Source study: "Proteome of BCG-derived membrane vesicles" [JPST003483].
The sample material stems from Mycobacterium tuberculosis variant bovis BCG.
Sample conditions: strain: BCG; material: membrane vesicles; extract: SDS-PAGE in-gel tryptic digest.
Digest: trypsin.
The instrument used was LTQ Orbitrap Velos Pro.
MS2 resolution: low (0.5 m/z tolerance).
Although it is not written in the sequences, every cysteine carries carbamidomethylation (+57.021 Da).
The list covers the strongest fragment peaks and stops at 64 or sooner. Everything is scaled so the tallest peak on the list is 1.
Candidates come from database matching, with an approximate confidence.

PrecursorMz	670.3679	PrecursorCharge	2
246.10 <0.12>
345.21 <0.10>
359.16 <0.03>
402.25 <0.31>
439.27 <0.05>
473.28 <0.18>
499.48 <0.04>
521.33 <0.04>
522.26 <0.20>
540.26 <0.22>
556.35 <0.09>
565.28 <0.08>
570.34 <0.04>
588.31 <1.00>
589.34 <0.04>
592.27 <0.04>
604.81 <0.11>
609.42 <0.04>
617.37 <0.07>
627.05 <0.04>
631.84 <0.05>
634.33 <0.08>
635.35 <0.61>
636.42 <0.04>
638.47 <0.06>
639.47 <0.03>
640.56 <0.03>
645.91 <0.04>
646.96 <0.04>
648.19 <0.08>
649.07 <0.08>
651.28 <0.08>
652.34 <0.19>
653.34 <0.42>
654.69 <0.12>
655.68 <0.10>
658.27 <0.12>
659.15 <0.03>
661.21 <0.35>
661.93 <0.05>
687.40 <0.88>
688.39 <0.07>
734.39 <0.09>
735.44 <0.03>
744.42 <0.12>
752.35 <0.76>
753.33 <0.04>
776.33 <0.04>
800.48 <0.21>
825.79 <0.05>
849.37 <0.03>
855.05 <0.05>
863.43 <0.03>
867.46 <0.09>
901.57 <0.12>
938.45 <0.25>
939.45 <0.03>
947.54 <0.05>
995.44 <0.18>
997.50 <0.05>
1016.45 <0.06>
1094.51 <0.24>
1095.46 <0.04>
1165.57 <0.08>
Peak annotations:
y(2) 246.10
y(3) 345.21
y(4) 402.25
y(5) 473.28
y(6) 588.31
y(7) 687.40
y(8) 800.48
y(9) 901.57
y(10) 1016.45
y(11)^2 565.28
b(4) 439.27
b(5) 540.26
b(6) 653.34
b(7) 752.35
b(8) 867.46
b(9) 938.45
b(10) 995.44
b(11) 1094.51
b(12) 1165.57
y(6)-18 570.34
y(11)-18^2 556.35
b(5)-18 522.26
b(6)-18 635.35
b(7)-18 734.39
b(8)-18 849.37
p-18^2 661.21
y(6) iso1 589.34
y(7) iso1 688.39
b(7) iso1 753.33
b(9) iso1 939.45
b(11) iso1 1095.46
Best hit: [Gln->pyro-Glu]-QVLDTLVDAGVAR - very strong, 99%
Mods: cyclisation to pyroglutamate on the N-terminus
Backbone bonds with an ion: 11 of 12
Protein match: Uncharacterized protein Rv1265 (Rv1265, P9WM49)
Position in protein: 171-183
Measured neutral mass: 1338.721 Da